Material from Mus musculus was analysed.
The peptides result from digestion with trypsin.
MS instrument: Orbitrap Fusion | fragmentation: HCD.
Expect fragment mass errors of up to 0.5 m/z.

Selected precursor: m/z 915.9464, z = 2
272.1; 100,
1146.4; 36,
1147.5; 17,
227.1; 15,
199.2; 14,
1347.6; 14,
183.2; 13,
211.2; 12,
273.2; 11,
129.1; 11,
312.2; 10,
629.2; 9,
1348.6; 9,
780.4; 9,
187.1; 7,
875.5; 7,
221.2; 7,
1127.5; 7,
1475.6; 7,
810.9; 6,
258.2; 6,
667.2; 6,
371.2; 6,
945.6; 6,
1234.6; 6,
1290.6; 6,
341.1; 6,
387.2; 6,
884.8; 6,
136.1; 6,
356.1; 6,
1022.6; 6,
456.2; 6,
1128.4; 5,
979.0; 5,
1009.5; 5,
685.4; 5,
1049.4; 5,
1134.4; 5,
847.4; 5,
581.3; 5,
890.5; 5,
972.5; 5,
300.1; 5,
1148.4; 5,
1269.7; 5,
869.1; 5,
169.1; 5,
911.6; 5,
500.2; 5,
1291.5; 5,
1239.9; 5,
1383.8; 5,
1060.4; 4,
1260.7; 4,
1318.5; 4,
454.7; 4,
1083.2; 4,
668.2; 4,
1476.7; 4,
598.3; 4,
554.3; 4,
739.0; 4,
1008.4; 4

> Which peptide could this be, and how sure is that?
1) LLEGAGGSPSDAFEIDPR (prob. 0.99)

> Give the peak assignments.
* 272.1 = y2
* 387.2 = y3
* 500.2 = y4
* 629.2 = y5
* 847.4 = y7
* 1049.4 = y9
* 1146.4 = y10
* 1290.6 = y12
* 1347.6 = y13
* 1475.6 = y15
* 227.1 = b2
* 356.1 = b3
* 598.3 = b7
* 685.4 = b8
* 199.2 = a2
* 456.2 = a5
* 1147.5 = y10 isotope
* 1291.5 = y12 isotope
* 1348.6 = y13 isotope
* 1476.7 = y15 isotope

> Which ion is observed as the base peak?
The ion at m/z 272.1 is y2, corresponding to the last 2 residues (PR), charge 1+.

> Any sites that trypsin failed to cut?
The peptide contains none.

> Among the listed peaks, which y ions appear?
y2, y3, y4, y5, y7, y9, y10, y12, y13 and y15.

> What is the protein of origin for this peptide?
Cadherin EGF LAG seven-pass G-type receptor 2 (Celsr2, Q9R0M0), residues 328 to 345.